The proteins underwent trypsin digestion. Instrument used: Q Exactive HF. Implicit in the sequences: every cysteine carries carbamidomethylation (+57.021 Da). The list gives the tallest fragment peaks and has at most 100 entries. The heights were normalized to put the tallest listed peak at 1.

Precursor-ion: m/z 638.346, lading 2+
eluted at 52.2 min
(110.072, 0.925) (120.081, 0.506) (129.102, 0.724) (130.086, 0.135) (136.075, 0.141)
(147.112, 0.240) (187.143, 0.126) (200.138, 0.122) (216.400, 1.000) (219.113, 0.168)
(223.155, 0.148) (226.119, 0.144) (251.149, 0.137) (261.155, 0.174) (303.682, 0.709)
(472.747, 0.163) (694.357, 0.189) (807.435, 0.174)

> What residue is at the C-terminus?
That is lysine (K).

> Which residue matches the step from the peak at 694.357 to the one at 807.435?
Here the gap is 113.078, a match for leucine or isoleucine (L/I) with its residue mass of 113.084.

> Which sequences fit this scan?
FAIHLAQSFNK
Est. probability: 0.99
Runners-up: n/a

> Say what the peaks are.
imm. H: 110.072
y1-H2O: 129.102
imm. F: 120.081
y1: 147.112
y6: 694.357
y2: 261.155
y7: 807.435
b2: 219.113
y8++: 472.747
internal IH-CO: 223.155
internal IH: 251.149
y1-NH3: 130.086

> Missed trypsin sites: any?
Zero.